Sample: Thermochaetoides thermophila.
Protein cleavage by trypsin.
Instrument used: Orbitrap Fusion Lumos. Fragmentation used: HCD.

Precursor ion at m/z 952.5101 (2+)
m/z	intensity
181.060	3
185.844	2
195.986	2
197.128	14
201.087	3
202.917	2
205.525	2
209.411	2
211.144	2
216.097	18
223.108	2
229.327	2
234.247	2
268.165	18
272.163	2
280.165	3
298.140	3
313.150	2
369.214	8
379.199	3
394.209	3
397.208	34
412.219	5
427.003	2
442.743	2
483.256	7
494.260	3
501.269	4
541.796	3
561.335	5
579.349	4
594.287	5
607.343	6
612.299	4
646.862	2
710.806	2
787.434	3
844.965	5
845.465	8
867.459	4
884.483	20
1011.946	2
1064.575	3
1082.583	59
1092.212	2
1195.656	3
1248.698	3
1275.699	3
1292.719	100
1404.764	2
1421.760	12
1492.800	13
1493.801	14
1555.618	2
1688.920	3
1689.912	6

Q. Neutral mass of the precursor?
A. The value is 1903.006 Da, the product of (m/z − 1.00728) and 2.

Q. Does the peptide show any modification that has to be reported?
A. None to report.

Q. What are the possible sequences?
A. SQPVAEPLPTPPESSVLR
Confidence in the match: 99%

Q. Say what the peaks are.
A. 1292.719 [y_12] | 1082.583 [y_10] | 397.208 [PVAE internal] | 884.483 [y_8] | 268.165 [PVA internal] | 216.097 [b_2] | 197.128 [PV internal] | 1493.801 [y_14 13C] | 1492.800 [y_14] | 1421.760 [y_13] | 845.465 [y_16^2 13C] | 483.256 [b_5] | 1689.912 [y_16 13C] | 607.343 [PVAEPL internal] | 844.965 [y_16^2] | 594.287 [b_6-18] | 561.335 [y_5] | 412.219 [b_4] | 867.459 [y_8-17] | 612.299 [b_6] | 1688.920 [y_16] | 541.796 [y_10^2] | 1064.575 [y_10-18] | 201.087 [AE internal] | 1275.699 [y_12-17] | 394.209 [b_4-18] | 298.140 [AEP internal] | 787.434 [y_7] | 494.260 [PVAEP internal] | 313.150 [b_3] | 211.144 [PL internal] | 646.862 [y_12^2]

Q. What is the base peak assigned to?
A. Identity of m/z 1292.719: y_12 - the last 12 residues (PLPTPPESSVLR), charge 1+.

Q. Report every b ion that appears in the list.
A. b2, b3, b4, b5 and b6.

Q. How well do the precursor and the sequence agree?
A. Since the calculated m/z is 952.5098, the error works out to +0.3 ppm.